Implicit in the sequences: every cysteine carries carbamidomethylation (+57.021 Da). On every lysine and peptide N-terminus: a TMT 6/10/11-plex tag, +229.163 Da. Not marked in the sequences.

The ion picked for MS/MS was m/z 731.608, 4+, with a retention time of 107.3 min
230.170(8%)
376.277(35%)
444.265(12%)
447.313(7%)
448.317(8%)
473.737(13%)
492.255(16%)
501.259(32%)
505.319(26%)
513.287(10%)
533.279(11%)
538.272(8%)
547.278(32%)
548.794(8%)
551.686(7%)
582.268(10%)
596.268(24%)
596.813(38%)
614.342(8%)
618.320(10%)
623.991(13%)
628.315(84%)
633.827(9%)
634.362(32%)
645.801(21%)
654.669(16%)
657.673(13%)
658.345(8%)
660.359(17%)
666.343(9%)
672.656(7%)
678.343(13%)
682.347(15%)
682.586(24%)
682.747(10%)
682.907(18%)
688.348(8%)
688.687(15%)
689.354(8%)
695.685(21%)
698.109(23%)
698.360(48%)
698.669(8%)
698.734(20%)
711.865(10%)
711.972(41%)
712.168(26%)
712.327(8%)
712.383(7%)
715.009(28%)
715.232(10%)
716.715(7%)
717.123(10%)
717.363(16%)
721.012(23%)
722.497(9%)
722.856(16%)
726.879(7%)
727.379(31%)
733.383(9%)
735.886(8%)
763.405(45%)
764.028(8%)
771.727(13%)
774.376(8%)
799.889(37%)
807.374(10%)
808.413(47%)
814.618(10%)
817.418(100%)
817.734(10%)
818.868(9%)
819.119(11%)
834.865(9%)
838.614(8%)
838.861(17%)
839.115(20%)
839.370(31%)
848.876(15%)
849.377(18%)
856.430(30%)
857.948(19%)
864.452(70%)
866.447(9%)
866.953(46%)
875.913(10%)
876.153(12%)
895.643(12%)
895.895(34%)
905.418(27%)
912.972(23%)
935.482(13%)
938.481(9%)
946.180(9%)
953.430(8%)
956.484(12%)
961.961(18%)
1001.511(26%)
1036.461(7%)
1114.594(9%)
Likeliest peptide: VDS(+79.97)DINTHVYNEIIHTEEEK [firm]
Mods: phosphorylation on S3
Theoretical neutral mass: 2922.4054 Da
Share of listed intensity explained: 61%
Observed mass: 2922.403 Da
Termini: one end was not made by the enzyme
Fragment matches:
m/z 817.418: y_11++
m/z 628.315: b_4-H3PO4
m/z 864.452: y_5
m/z 808.413: y_11-H2O++
m/z 866.953: y_12++
m/z 763.405: y_4
m/z 596.813: b_9-H3PO4++
m/z 799.889: b_12-H3PO4++
m/z 376.277: y_1
m/z 634.362: y_3
m/z 501.259: y_6++
m/z 547.278: b_8-H3PO4++
m/z 839.370: b_5
m/z 727.379: y_10-NH3++
m/z 856.430: b_13-H3PO4++
m/z 905.418: b_13++
m/z 505.319: y_2
m/z 1001.511: y_6
m/z 596.268: b_8++
m/z 912.972: b_14-H3PO4++
m/z 721.012: b_16+++
m/z 645.801: b_9++
m/z 695.685: y_15+++
m/z 857.948: y_12-H2O++
m/z 961.961: b_14++
m/z 849.377: b_12++ isotope
m/z 492.255: y_6-H2O++
m/z 848.876: b_12++
m/z 678.343: b_10-H3PO4++
m/z 623.991: y_13+++
m/z 657.673: y_14+++
m/z 935.482: y_13++
m/z 771.727: y_17+++
m/z 956.484: b_7-H3PO4
m/z 444.265: b_2
m/z 513.287: b_3-H3PO4
m/z 733.383: y_16+++
m/z 1114.594: y_7
m/z 764.028: b_17+++
m/z 230.170: intact tag
m/z 548.794: y_7-H2O++
m/z 614.342: y_8++
m/z 735.886: y_10++
m/z 726.879: y_10-H2O++
m/z 1036.461: b_7-H2O

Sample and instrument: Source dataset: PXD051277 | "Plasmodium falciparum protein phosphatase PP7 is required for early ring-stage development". The origin of the sample is Plasmodium falciparum 3D7. Experimental condition: strain: 3D7 DiCre PP7-HA:loxP; material: schizonts (saponin-lysed parasite pellet); medium: RPMI 1640 with Albumax II in human erythrocytes; extract: SMOAC phosphopeptide enrichment, basic reversed-phase fractionation; tmt channels: vehicle (DMSO) vs rapamycin-induced PP7 disruption, 5 each; fraction: fraction 4. The proteins were cleaved with trypsin. Acquired on Orbitrap Eclipse with CID.